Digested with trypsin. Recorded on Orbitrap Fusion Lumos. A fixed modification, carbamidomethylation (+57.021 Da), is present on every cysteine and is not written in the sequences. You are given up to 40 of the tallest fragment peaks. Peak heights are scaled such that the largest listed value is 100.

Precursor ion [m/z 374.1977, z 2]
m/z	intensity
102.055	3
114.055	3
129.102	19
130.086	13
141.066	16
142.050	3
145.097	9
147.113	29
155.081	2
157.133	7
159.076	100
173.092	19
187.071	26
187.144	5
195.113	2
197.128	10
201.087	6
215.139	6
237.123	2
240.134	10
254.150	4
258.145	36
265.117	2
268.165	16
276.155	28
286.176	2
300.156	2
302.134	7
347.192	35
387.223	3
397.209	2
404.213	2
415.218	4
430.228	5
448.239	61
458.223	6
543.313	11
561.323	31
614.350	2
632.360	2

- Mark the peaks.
  102.055 imm(E); 129.102 y1-H2O; 130.086 y1-NH3; 145.097 TA-CO internal; 147.113 y1; 155.081 TA-H2O internal; 159.076 a2; 173.092 TA internal; 187.071 b2; 187.144 LT-CO internal; 197.128 LT-H2O internal; 201.087 AE internal; 215.139 LT internal; 258.145 y2-H2O; 268.165 ALT-H2O internal; 276.155 y2; 286.176 ALT internal; 300.156 b3; 302.134 TAE internal; 347.192 y3; 415.218 LTAE internal; 430.228 y4-H2O; 448.239 y4; 543.313 y5-H2O; 561.323 y5; 614.350 y6-H2O; 632.360 y6

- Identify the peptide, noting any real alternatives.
  DALTAEK - almost certain